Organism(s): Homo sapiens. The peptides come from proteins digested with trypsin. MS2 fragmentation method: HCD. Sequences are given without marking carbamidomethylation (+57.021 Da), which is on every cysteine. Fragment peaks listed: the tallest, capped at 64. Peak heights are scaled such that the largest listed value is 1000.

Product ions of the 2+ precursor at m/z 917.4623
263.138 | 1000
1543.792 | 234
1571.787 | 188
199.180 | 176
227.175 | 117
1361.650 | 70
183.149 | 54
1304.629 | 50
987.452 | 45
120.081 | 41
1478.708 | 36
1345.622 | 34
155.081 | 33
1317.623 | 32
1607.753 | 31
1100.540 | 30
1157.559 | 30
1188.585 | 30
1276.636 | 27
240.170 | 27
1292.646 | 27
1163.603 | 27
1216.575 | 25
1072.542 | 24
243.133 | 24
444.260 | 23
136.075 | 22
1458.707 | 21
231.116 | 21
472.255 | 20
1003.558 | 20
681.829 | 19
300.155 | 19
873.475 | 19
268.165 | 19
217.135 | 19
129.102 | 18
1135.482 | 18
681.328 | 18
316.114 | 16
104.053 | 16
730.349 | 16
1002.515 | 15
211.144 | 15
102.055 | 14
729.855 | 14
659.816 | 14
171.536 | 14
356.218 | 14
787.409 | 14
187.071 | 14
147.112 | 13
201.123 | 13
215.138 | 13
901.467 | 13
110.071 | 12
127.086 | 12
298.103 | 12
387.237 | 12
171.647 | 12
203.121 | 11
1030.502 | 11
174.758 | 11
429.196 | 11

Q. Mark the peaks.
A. 102.055 = Imm-E | 120.081 = Imm-F | 127.086 = int. GP-CO | 155.081 = int. GP | 183.149 = int. PI-CO | 187.071 = int. EG | 199.180 = a2 | 211.144 = int. PI | 215.138 = int. LE-CO | 227.175 = b2 | 243.133 = int. LE | 263.138 = y2 | 268.165 = int. GPI | 298.103 = int. EGE-H2O | 300.155 = int. LEG | 316.114 = int. EGE | 356.218 = b3 | 429.196 = int. LEGE | 681.328 = b12(2+) | 681.829 = b12(2+)+i | 729.855 = b13(2+) | 987.452 = b8 | 1072.542 = a9 | 1100.540 = b9 | 1157.559 = b10 | 1163.603 = y10 | 1276.636 = a11 | 1292.646 = y11 | 1304.629 = b11 | 1361.650 = b12 | 1458.707 = b13 | 1478.708 = y13 | 1543.792 = a14 | 1571.787 = b14 | 1607.753 = y14

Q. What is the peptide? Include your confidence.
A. LLEGEECRIGFGPIPF 0.99

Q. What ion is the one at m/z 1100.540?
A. mz=1100.540; ion=b9; description=the first 9 residues (LLEGEECRI), charge 1+

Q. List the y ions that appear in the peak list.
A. y2, y10, y11, y13 and y14.

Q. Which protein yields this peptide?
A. Neurofilament heavy polypeptide (NEFH, P12036), residues 405 to 420.

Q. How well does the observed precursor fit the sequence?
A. With a calculated m/z of 917.4638, the error comes to -1.7 ppm.